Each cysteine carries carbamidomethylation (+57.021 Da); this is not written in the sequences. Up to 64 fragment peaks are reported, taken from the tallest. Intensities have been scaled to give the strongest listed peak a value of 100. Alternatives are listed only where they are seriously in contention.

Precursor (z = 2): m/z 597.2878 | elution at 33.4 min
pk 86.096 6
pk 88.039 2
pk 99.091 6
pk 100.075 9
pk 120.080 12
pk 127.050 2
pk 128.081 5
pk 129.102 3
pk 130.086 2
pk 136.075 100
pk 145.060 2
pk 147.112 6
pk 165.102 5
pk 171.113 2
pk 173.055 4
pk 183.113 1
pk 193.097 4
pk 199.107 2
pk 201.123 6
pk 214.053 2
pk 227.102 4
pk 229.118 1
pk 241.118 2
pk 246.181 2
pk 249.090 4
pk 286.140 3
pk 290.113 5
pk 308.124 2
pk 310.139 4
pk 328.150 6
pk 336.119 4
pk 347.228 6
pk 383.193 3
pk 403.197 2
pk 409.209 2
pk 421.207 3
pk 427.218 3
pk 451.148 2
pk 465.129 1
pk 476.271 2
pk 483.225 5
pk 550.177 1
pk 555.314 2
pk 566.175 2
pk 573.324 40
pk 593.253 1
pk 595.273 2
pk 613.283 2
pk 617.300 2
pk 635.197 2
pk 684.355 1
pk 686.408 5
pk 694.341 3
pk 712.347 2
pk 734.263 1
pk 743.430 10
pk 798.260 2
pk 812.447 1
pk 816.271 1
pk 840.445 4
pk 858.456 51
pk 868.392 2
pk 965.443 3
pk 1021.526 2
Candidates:
1. DGYN(deam)GLPETVK (very strong, 99%)
Modified residues: deamidation on N4
Chemical formula: C52H80N12O20
Monoisotopic mass: 1192.5612 Da
Matched intensity: 74%
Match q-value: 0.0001
Taxon: Prevotella intermedia
Neutral mass: 1192.561 Da
Residues whose order the peaks leave open: D1-G2
Matched peaks: 136.075 [immonium Y] | 858.456 [y8] | 573.324 [y5] | 743.430 [y7] | 328.150 [internal PET] | 86.096 [immonium L/I] | 201.123 [internal TV] | 147.112 [y1] | 347.228 [y3] | 686.408 [y6] | 840.445 [y8-H2O] | 310.139 [internal PET-H2O] | 227.102 [internal PE] | 336.119 [b3] | 173.055 [b2] | 129.102 [y1-H2O] | 286.140 [internal N(deam)GL] | 383.193 [internal N(deam)GLP] | 427.218 [internal PETV] | 246.181 [y2] | 145.060 [a2] | 555.314 [y5-H2O] | 199.107 [internal PE-CO] | 1021.526 [y9] | 130.086 [y1-NH3] | 476.271 [y4] | 451.148 [b4] | 88.039 [a1] | 308.124 [a3] | 171.113 [internal GL] | 183.113 [internal TV-H2O]

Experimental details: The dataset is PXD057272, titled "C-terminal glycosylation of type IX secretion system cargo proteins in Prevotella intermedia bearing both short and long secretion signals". Derived from Prevotella intermedia ATCC 25611 = DSM 20706. Sample conditions: strain: ATCC 25611; medium: brain-heart infusion and tryptic soy broth with hemin, vitamin K and cysteine; time: 24 h growth. Protein digestion was performed with trypsin. These spectra were measured on Orbitrap Fusion Lumos.